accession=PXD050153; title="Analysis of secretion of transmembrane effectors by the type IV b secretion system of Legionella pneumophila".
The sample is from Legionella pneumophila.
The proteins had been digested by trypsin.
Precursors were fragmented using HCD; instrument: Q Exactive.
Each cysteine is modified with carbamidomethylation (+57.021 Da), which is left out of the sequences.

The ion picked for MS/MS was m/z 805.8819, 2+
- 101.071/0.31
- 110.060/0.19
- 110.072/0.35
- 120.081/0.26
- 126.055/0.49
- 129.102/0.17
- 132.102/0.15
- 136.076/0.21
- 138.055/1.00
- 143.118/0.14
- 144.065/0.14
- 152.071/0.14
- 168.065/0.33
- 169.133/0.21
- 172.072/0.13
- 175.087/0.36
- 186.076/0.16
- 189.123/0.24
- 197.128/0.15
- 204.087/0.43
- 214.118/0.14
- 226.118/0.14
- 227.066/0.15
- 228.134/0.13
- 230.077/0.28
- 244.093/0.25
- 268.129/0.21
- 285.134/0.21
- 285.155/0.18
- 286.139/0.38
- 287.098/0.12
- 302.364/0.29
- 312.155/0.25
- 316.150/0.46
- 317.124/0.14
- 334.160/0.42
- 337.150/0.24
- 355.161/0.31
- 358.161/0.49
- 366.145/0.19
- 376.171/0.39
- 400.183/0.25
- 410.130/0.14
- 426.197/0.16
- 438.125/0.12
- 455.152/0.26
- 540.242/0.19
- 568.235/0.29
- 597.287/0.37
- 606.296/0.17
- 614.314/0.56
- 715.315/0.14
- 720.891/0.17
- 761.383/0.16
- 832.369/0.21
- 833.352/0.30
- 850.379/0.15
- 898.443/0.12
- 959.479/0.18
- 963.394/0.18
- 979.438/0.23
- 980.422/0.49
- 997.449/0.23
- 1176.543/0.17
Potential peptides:
* QDNNLQHFPVDNGL	99%
Precursor mass error: +0.5 ppm
Observed mass: 1609.749 Da
Order taken from the database: Q1-D2, N3-Q6, P9-V10, D11-N12
Assignments:
101.071  a1
110.072  imm H
120.081  imm F
132.102  y1
189.123  y2
227.066  b2-NH3
244.093  b2
285.155  y3-H2O
286.139  y3-NH3
287.098  int. DNG
312.155  int. PVD
400.183  y4-H2O
426.197  int. PVDN
455.152  b4-NH3
568.235  b5-NH3
597.287  b10^2+
614.314  y6
761.383  y7
832.369  b7-H2O
833.352  b7-NH3
850.379  b7
898.443  y8
979.438  b8-H2O
980.422  b8-NH3
997.449  b8
1176.543  b10-NH3